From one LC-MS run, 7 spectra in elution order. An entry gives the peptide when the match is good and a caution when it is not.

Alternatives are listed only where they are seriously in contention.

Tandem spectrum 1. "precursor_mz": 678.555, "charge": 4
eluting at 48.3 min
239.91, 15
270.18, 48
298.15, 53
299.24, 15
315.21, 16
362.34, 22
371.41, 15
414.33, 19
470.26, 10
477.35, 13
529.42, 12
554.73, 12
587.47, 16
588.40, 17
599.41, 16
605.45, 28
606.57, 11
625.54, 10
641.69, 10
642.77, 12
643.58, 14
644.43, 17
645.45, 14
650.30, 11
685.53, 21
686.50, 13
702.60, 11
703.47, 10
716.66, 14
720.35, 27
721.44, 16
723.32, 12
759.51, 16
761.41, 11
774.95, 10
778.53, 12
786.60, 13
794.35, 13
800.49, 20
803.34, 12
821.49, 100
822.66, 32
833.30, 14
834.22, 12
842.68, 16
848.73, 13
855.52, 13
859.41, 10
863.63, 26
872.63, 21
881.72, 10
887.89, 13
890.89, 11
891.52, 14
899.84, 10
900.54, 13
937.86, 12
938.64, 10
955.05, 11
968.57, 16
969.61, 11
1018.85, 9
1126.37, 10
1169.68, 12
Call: unknown

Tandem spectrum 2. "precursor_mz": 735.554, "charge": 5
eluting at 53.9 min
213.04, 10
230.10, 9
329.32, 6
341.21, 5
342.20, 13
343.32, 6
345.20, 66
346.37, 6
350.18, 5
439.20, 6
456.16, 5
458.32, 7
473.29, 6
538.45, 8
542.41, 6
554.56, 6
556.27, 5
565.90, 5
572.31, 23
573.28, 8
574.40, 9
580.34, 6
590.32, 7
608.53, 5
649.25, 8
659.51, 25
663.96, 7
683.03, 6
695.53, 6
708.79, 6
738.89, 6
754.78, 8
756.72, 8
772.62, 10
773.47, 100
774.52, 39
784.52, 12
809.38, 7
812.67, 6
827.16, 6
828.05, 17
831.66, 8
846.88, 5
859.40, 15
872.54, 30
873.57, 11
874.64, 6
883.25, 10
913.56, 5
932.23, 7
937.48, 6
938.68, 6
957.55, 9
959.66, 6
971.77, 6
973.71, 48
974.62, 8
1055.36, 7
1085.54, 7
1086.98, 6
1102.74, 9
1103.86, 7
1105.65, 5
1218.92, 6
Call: DNENVVNEYSSHLEKHQLYIHETVNSNIPTK with a sodium ion in place of a proton (+21.982 Da); the site is not settled (90%)
Fragment matches:
213.04, 10 <b2-NH3>
230.10, 9 <b2>
329.32, 6 <?>
341.21, 5 <b3-H2O>
342.20, 13 <b3-NH3>
343.32, 6 <?>
345.20, 66 <y3>
346.37, 6 <?>
350.18, 5 <?>
439.20, 6 <?>
456.16, 5 <b4-NH3>
458.32, 7 <y4>
473.29, 6 <b4>
538.45, 8 <?>
542.41, 6 <?>
554.56, 6 <?>
556.27, 5 <?>
565.90, 5 <?>
572.31, 23 <y5 or b5>
573.28, 8 <?>
574.40, 9 <?>
580.34, 6 <?>
590.32, 7 <?>
608.53, 5 <?>
649.25, 8 <?>
659.51, 25 <y6>
663.96, 7 <?>
683.03, 6 <?>
695.53, 6 <?>
708.79, 6 <?>
738.89, 6 <?>
754.78, 8 <?>
756.72, 8 <?>
772.62, 10 <?>
773.47, 100 <y7>
774.52, 39 <y7 iso1>
784.52, 12 <?>
809.38, 7 <?>
812.67, 6 <?>
827.16, 6 <?>
828.05, 17 <?>
831.66, 8 <?>
846.88, 5 <?>
859.40, 15 <?>
872.54, 30 <y8>
873.57, 11 <y8 iso1>
874.64, 6 <?>
883.25, 10 <?>
913.56, 5 <?>
932.23, 7 <?>
937.48, 6 <?>
938.68, 6 <?>
957.55, 9 <?>
959.66, 6 <b16++>
971.77, 6 <?>
973.71, 48 <y9>
974.62, 8 <y9 iso1>
1055.36, 7 <?>
1085.54, 7 <?>
1086.98, 6 <?>
1102.74, 9 <y10>
1103.86, 7 <y10 iso1>
1105.65, 5 <?>
1218.92, 6 <?>

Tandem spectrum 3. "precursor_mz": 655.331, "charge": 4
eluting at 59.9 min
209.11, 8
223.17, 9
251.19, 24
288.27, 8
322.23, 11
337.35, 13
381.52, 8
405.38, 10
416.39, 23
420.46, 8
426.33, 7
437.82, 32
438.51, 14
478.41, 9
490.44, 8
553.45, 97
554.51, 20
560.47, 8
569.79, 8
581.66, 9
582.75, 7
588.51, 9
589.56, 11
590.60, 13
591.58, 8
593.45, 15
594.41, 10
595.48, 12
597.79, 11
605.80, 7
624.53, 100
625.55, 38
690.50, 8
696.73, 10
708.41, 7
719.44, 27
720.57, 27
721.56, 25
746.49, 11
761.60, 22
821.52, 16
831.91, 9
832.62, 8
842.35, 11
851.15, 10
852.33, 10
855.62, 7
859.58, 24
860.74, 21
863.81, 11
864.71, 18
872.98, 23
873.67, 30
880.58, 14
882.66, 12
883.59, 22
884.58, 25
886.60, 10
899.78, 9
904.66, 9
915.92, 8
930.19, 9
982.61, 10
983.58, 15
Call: AVGHLDDLPGTLSDLSDLHAHKLR, carrying a calcium ion in place of two protons (+37.947 Da) at an undetermined site (90%)
Fragment matches:
209.11, 8 <?>
223.17, 9 <?>
251.19, 24 <?>
288.27, 8 <y2>
322.23, 11 <?>
337.35, 13 <a4>
381.52, 8 <y6++>
405.38, 10 <?>
416.39, 23 <y3>
420.46, 8 <?>
426.33, 7 <?>
437.82, 32 <y7++>
438.51, 14 <?>
478.41, 9 <b5>
490.44, 8 <?>
553.45, 97 <y4>
554.51, 20 <y4 iso1>
560.47, 8 <?>
569.79, 8 <?>
581.66, 9 <?>
582.75, 7 <?>
588.51, 9 <?>
589.56, 11 <?>
590.60, 13 <?>
591.58, 8 <?>
593.45, 15 <b6>
594.41, 10 <?>
595.48, 12 <y10++>
597.79, 11 <?>
605.80, 7 <?>
624.53, 100 <y5>
625.55, 38 <y5 iso1>
690.50, 8 <?>
696.73, 10 <y12++>
708.41, 7 <?>
719.44, 27 <?>
720.57, 27 <?>
721.56, 25 <?>
746.49, 11 <b7>
761.60, 22 <y6>
821.52, 16 <?>
831.91, 9 <?>
832.62, 8 <?>
842.35, 11 <?>
851.15, 10 <?>
852.33, 10 <?>
855.62, 7 <?>
859.58, 24 <b8>
860.74, 21 <?>
863.81, 11 <?>
864.71, 18 <?>
872.98, 23 <b17++>
873.67, 30 <?>
880.58, 14 <y16++>
882.66, 12 <?>
883.59, 22 <?>
884.58, 25 <?>
886.60, 10 <?>
899.78, 9 <?>
904.66, 9 <?>
915.92, 8 <?>
930.19, 9 <?>
982.61, 10 <?>
983.58, 15 <?>

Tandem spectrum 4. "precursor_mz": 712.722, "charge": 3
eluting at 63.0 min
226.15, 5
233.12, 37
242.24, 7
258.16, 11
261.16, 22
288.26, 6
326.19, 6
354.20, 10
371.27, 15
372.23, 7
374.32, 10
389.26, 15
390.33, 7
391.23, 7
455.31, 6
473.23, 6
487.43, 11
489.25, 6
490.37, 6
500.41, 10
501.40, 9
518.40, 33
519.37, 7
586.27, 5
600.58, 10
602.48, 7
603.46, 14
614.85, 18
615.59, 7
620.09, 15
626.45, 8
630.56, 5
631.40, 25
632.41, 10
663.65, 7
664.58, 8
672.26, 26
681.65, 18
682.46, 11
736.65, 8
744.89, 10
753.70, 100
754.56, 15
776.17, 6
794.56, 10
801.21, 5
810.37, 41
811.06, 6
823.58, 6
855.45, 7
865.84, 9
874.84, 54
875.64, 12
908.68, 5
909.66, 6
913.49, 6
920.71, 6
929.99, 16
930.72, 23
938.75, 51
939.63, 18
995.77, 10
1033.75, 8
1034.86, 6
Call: FLQEIYNSNNQK[+57.0215]IINLK (70%)
Fragment matches:
226.15, 5 <?>
233.12, 37 <a2>
242.24, 7 <y2-H2O>
258.16, 11 <?>
261.16, 22 <b2>
288.26, 6 <?>
326.19, 6 <?>
354.20, 10 <?>
371.27, 15 <b3-H2O>
372.23, 7 <?>
374.32, 10 <y3>
389.26, 15 <b3>
390.33, 7 <?>
391.23, 7 <?>
455.31, 6 <?>
473.23, 6 <?>
487.43, 11 <y4>
489.25, 6 <b8-H2O++>
490.37, 6 <?>
500.41, 10 <?>
501.40, 9 <?>
518.40, 33 <b4>
519.37, 7 <b4 iso1>
586.27, 5 <?>
600.58, 10 <y5>
602.48, 7 <?>
603.46, 14 <a5 or b10-H2O++>
614.85, 18 <y10++>
615.59, 7 <?>
620.09, 15 <?>
626.45, 8 <?>
630.56, 5 <?>
631.40, 25 <b5>
632.41, 10 <b5 iso1>
663.65, 7 <?>
664.58, 8 <?>
672.26, 26 <y11++>
681.65, 18 <?>
682.46, 11 <?>
736.65, 8 <?>
744.89, 10 <?>
753.70, 100 <y12++>
754.56, 15 <?>
776.17, 6 <?>
794.56, 10 <b6>
801.21, 5 <?>
810.37, 41 <y13++>
811.06, 6 <?>
823.58, 6 <?>
855.45, 7 <?>
865.84, 9 <?>
874.84, 54 <y14++>
875.64, 12 <?>
908.68, 5 <?>
909.66, 6 <?>
913.49, 6 <y7>
920.71, 6 <?>
929.99, 16 <?>
930.72, 23 <?>
938.75, 51 <y15++>
939.63, 18 <?>
995.77, 10 <b16++>
1033.75, 8 <?>
1034.86, 6 <?>

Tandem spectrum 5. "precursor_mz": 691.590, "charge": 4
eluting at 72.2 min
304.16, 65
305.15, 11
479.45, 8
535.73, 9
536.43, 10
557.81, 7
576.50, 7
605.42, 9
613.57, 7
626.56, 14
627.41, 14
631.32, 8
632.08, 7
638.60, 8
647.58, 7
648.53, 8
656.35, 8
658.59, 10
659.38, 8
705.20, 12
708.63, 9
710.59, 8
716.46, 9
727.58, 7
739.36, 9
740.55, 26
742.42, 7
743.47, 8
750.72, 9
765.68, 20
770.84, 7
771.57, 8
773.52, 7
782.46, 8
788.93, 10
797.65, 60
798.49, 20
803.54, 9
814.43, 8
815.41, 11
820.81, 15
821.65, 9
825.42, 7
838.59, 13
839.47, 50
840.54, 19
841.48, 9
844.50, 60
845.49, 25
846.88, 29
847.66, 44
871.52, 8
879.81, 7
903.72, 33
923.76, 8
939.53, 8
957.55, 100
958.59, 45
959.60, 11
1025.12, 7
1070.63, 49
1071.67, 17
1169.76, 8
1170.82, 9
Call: DVERTDGALLVNAM[+15.9949]FFKPHWDER via the M+1 peak (98%)
Fragment matches:
304.16, 65 <y2>
305.15, 11 <?>
479.45, 8 <b9++>
535.73, 9 <?>
536.43, 10 <?>
557.81, 7 <y8++>
576.50, 7 <b11-H2O++>
605.42, 9 <y4>
613.57, 7 <?>
626.56, 14 <?>
627.41, 14 <?>
631.32, 8 <y9++>
632.08, 7 <?>
638.60, 8 <?>
647.58, 7 <?>
648.53, 8 <?>
656.35, 8 <?>
658.59, 10 <?>
659.38, 8 <?>
705.20, 12 <y10++>
708.63, 9 <?>
710.59, 8 <?>
716.46, 9 <b6>
727.58, 7 <?>
739.36, 9 <?>
740.55, 26 <y11++>
742.42, 7 <y5>
743.47, 8 <?>
750.72, 9 <?>
765.68, 20 <?>
770.84, 7 <?>
771.57, 8 <?>
773.52, 7 <b7>
782.46, 8 <b20+++>
788.93, 10 <?>
797.65, 60 <y12++>
798.49, 20 <?>
803.54, 9 <?>
814.43, 8 <?>
815.41, 11 <?>
820.81, 15 <b21+++>
821.65, 9 <?>
825.42, 7 <?>
838.59, 13 <?>
839.47, 50 <y6>
840.54, 19 <y6 iso1>
841.48, 9 <?>
844.50, 60 <b8>
845.49, 25 <b8 iso1>
846.88, 29 <y13++>
847.66, 44 <?>
871.52, 8 <?>
879.81, 7 <?>
903.72, 33 <y14++>
923.76, 8 <?>
939.53, 8 <b9-H2O>
957.55, 100 <b9>
958.59, 45 <b9 iso1>
959.60, 11 <?>
1025.12, 7 <?>
1070.63, 49 <b10>
1071.67, 17 <b10 iso1>
1169.76, 8 <b11>
1170.82, 9 <?>

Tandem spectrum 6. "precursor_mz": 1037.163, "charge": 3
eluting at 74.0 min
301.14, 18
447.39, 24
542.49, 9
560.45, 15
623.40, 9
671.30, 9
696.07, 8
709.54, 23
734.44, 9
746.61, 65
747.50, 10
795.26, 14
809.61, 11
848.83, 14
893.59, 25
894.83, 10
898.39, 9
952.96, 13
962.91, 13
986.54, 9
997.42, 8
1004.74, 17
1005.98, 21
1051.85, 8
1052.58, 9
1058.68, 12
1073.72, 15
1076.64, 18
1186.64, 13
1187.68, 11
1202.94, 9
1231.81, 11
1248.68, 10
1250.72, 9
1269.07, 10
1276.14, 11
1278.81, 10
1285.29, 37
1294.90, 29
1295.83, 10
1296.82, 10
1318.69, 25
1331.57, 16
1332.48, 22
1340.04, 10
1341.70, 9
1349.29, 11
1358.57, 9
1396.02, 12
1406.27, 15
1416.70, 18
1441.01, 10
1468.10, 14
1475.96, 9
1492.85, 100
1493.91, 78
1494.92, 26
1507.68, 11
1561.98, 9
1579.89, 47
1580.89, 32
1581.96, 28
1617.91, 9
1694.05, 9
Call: NWIQYK[+57.0215]EGFGHLSPTGNTEFWLGNEK (45%); else NWIQYKEGFGH[+57.0215]LSPTGNTEFWLGNEK (15%); else NWIQYKE[+57.0215]GFGHLSPTGNTEFWLGNEK (10%)
The doubt is over which residue is modified.
Fragment matches (top candidate):
301.14, 18 <b2>
447.39, 24 <y4>
542.49, 9 <b4>
560.45, 15 <y5>
623.40, 9 <?>
671.30, 9 <?>
696.07, 8 <?>
709.54, 23 <b11++>
734.44, 9 <?>
746.61, 65 <y6>
747.50, 10 <y6 iso1>
795.26, 14 <?>
809.61, 11 <b13++>
848.83, 14 <?>
893.59, 25 <y7>
894.83, 10 <?>
898.39, 9 <?>
952.96, 13 <?>
962.91, 13 <?>
986.54, 9 <?>
997.42, 8 <?>
1004.74, 17 <?>
1005.98, 21 <?>
1051.85, 8 <?>
1052.58, 9 <?>
1058.68, 12 <b8-H2O>
1073.72, 15 <?>
1076.64, 18 <b8>
1186.64, 13 <?>
1187.68, 11 <?>
1202.94, 9 <?>
1231.81, 11 <?>
1248.68, 10 <?>
1250.72, 9 <?>
1269.07, 10 <?>
1276.14, 11 <?>
1278.81, 10 <?>
1285.29, 37 <?>
1294.90, 29 <?>
1295.83, 10 <?>
1296.82, 10 <?>
1318.69, 25 <?>
1331.57, 16 <?>
1332.48, 22 <b22++>
1340.04, 10 <?>
1341.70, 9 <?>
1349.29, 11 <?>
1358.57, 9 <?>
1396.02, 12 <?>
1406.27, 15 <?>
1416.70, 18 <?>
1441.01, 10 <?>
1468.10, 14 <?>
1475.96, 9 <?>
1492.85, 100 <y13>
1493.91, 78 <y13 iso1>
1494.92, 26 <?>
1507.68, 11 <?>
1561.98, 9 <?>
1579.89, 47 <y14>
1580.89, 32 <y14 iso1>
1581.96, 28 <?>
1617.91, 9 <b13>
1694.05, 9 <?>

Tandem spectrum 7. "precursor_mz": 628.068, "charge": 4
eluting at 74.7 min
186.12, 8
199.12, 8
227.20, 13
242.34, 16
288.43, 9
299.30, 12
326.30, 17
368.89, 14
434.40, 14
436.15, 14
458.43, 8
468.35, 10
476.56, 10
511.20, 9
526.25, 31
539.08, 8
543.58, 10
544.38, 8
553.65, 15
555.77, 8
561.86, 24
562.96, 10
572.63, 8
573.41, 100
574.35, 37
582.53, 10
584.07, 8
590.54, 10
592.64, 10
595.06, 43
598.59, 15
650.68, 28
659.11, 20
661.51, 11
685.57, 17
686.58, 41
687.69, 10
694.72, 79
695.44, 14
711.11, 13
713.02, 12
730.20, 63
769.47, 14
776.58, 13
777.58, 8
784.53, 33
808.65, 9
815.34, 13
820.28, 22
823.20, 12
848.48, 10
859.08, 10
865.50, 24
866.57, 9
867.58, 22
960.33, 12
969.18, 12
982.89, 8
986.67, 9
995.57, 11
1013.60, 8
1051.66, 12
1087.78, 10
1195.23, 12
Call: SALQSINEWAAQTTDGKLPEVTK with a sodium ion in place of a proton (+21.982 Da); the site is not settled (90%)
Fragment matches:
186.12, 8 <?>
199.12, 8 <?>
227.20, 13 <?>
242.34, 16 <?>
288.43, 9 <?>
299.30, 12 <?>
326.30, 17 <?>
368.89, 14 <?>
434.40, 14 <?>
436.15, 14 <?>
458.43, 8 <y4-H2O>
468.35, 10 <?>
476.56, 10 <y4>
511.20, 9 <?>
526.25, 31 <b9++>
539.08, 8 <?>
543.58, 10 <?>
544.38, 8 <?>
553.65, 15 <?>
555.77, 8 <?>
561.86, 24 <?>
562.96, 10 <?>
572.63, 8 <?>
573.41, 100 <y5>
574.35, 37 <y5 iso1>
582.53, 10 <?>
584.07, 8 <?>
590.54, 10 <?>
592.64, 10 <?>
595.06, 43 <y11++>
598.59, 15 <?>
650.68, 28 <?>
659.11, 20 <y12++>
661.51, 11 <b12++>
685.57, 17 <?>
686.58, 41 <y6>
687.69, 10 <y6 iso1>
694.72, 79 <y13++>
695.44, 14 <?>
711.11, 13 <?>
713.02, 12 <?>
730.20, 63 <y14++>
769.47, 14 <?>
776.58, 13 <?>
777.58, 8 <?>
784.53, 33 <y21+++>
808.65, 9 <?>
815.34, 13 <?>
820.28, 22 <b15++>
823.20, 12 <y15++>
848.48, 10 <b16++ or b8-NH3>
859.08, 10 <?>
865.50, 24 <b8>
866.57, 9 <b8 iso1>
867.58, 22 <?>
960.33, 12 <?>
969.18, 12 <b18++>
982.89, 8 <?>
986.67, 9 <y9>
995.57, 11 <?>
1013.60, 8 <?>
1051.66, 12 <b9>
1087.78, 10 <y10>
1195.23, 12 <?>

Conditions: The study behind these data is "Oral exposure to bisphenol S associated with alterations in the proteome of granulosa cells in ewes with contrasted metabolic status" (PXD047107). Sampled organism(s): Ovis aries. Experimental condition: strain: Ile-de-France; material: granulosa cells from preovulatory follicles; fraction: gel band 3. Proteins were digested with trypsin. The measurements were made on LTQ Orbitrap Velos. Fragment masses are of low resolution, good to about 0.5 m/z.